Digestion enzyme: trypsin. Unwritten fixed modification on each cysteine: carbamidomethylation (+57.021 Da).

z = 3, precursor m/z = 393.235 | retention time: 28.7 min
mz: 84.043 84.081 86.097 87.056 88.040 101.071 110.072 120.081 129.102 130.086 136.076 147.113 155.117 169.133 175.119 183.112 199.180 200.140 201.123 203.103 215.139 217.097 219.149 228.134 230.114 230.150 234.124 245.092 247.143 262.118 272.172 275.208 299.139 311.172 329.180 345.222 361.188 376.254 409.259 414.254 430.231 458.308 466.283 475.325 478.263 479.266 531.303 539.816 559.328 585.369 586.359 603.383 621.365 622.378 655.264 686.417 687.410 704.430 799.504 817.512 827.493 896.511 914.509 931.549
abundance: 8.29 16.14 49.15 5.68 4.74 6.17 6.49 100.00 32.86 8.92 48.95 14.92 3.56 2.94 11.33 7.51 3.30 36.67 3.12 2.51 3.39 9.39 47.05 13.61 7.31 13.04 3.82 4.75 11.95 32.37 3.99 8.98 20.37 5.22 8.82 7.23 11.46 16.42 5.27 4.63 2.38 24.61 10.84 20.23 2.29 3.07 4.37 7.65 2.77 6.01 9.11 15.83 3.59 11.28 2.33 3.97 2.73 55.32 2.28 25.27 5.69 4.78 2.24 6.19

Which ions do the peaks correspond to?
y1 +K at 147.113 | y2 +K at 275.208 | y3 +T at 376.254 | y4 +V at 475.325 | y5 +Q at 603.383 | y6 +T at 704.430 | y7 +L at 817.512 | y7++ at 409.259 | y8 +N at 931.549 | y8++ at 466.283 | y9++ +F at 539.816 | b2 +VF at 247.143 | b3 +N at 361.188 | y1-H2O at 129.102 | y1-NH3 at 130.086 | y5-H2O at 585.369 | y5-NH3 at 586.359 | y6-H2O at 686.417 | y6-NH3 at 687.410 | y7-H2O at 799.504 | y9-NH3++ at 531.303 | a2 at 219.149 | internal VT-H2O at 183.112 | internal NL-CO at 200.140 | internal VT at 201.123 | internal LT at 215.139 | internal NL at 228.134 | internal TQ at 230.114 | internal TK at 230.150 | internal FN-CO at 234.124 | internal FN at 262.118 | internal NLT-H2O at 311.172 | internal NLT at 329.180 | internal TQVT at 430.231 | immonium Q-NH3 at 84.043 | immonium K-NH3 at 84.081 | immonium L/I at 86.097 | immonium N at 87.056 | immonium Q at 101.071 | immonium F at 120.081

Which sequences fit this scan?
{"VFNLTQVTKK": 0.99}

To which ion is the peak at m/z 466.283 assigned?
Peak at m/z 466.283, assigned y8++: the last 8 residues (NLTQVTKK), charge 2+.